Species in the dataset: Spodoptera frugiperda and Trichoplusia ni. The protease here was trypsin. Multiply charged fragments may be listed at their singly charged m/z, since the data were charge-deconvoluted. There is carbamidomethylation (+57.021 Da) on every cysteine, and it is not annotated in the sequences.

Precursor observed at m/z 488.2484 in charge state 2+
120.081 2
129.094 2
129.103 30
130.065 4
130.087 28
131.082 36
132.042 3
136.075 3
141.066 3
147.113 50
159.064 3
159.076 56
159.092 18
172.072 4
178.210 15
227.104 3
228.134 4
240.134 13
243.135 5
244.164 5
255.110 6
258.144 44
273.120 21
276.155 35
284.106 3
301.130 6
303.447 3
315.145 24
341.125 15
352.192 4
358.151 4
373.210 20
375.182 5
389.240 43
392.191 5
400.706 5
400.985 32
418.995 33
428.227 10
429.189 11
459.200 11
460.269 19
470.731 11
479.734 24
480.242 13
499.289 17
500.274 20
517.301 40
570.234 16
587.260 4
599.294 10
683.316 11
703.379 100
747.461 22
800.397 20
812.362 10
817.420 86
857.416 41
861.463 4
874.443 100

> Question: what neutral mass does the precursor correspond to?
974.482 Da = 2 × (m/z − 1.00728).

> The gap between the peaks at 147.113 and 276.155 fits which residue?
Gap 129.042: glutamate (E), residue mass 129.043.

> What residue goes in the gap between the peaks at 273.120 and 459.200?
Subtraction gives 186.080, which matches the residue mass of tryptophan (W) (186.079).

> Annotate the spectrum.
147.113 = y1, 276.155 = y2, 389.240 = y3, 517.301 = y4, 703.379 = y5, 352.192 = y5^2, 817.420 = y6, 874.443 = y7, 159.076 = b2, 273.120 = b3, 459.200 = b4, 587.260 = b5, 129.103 = y1-18, 130.087 = y1-17, 258.144 = y2-18, 499.289 = y4-18, 500.274 = y4-17, 800.397 = y6-17, 400.706 = y6-17^2, 857.416 = y7-17, 141.066 = b2-18, 255.110 = b3-18, 570.234 = b5-17, 683.316 = b6-17, 812.362 = b7-17, 131.082 = a2, 479.734 = p-17^2, 172.072 = internal GN, 243.135 = internal IE, 301.130 = internal NW, 315.145 = internal WQ, 358.151 = internal GNW, 428.227 = internal WQI, 429.189 = internal NWQ, 159.092 = immonium W

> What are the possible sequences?
TGNWQIEK
Posterior probability: 99%
Also possible: none close